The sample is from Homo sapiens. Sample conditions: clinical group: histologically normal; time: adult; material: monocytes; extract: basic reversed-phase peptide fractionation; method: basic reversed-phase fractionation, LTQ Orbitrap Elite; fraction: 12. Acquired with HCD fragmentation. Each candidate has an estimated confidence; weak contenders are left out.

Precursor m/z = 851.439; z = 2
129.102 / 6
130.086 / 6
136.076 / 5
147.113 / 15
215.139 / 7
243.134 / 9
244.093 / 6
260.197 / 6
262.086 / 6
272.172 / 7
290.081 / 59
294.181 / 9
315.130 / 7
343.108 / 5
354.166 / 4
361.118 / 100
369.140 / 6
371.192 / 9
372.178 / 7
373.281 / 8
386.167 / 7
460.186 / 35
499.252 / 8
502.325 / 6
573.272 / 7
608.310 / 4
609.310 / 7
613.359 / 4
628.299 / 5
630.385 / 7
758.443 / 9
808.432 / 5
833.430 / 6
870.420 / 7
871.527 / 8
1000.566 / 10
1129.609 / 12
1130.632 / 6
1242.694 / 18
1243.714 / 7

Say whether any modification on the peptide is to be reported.
Yes (carbamylation on the N-terminus).

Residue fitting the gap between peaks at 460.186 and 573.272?
The observed gap, 113.086, agrees with the residue mass of leucine or isoleucine (L/I), 113.084.

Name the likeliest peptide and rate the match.
  [+43.0058]-DMAVLEEIQQELIK, confident, 99%

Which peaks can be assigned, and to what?
129.102: y1-H2O+, 130.086: y1-NH3+, 147.113: y1+, 215.139: internal LE-CO, 243.134: internal LE, 260.197: y2+, 262.086: a2+, 290.081: b2+, 343.108: b3-H2O+, 354.166: internal LEE-H2O, 361.118: b3+, 371.192: internal EIQ, 372.178: internal LEE, 373.281: y3+, 386.167: internal QQE, 460.186: b4+, 499.252: internal EIQQ, 502.325: y4+, 573.272: b5+, 613.359: y5-NH3+, 630.385: y5+, 758.443: y6+, 871.527: y7+, 1000.566: y8+, 1129.609: y9+, 1242.694: y10+

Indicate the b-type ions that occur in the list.
b2, b3, b4 and b5.

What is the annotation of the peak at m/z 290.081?
The peak at m/z 290.081 is assigned to b2+, which represents the first 2 residues (DM), charge 1+.